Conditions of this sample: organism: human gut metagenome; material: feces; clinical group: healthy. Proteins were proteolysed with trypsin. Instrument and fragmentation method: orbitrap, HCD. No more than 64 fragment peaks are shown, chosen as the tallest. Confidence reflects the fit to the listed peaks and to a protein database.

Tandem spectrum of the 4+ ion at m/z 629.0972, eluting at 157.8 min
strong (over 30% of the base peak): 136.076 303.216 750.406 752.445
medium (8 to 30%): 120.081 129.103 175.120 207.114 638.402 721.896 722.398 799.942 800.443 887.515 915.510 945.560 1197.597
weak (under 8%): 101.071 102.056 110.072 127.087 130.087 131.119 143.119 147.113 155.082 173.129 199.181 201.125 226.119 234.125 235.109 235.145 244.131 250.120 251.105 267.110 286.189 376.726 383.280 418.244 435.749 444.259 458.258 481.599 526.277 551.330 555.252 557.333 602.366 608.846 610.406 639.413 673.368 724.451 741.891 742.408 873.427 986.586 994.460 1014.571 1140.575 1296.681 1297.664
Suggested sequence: IIRPSANYVGPEDRPFVALDKR - 99%
Mass error: +1.8 ppm
Intensity explained: 78%
Backbone bonds with an ion: 14 of 21
Explained peaks:
imm. E 102.056
imm. F 120.081
int(GP-CO) 127.087
imm. Y 136.076
int(GP) 155.082
y1 175.120
a2 199.181
int(DK) 244.131
y2-NH3 286.189
y2 303.216
b7++ 376.726
b3 383.280
y3 418.244
b8++ 458.258
y12+++ 481.599
y9++ 551.330
y5 602.366
y10++ 608.846
a6 610.406
b6 638.402
y11++ 673.368
y12++ 721.896
y12++ M+1 722.398
a7 724.451
y13-NH3++ 741.891
y13++ 750.406
b7 752.445
y14++ 799.942
y14++ M+1 800.443
a8 887.515
b8 915.510
y8 945.560
a9 986.586
b9 1014.571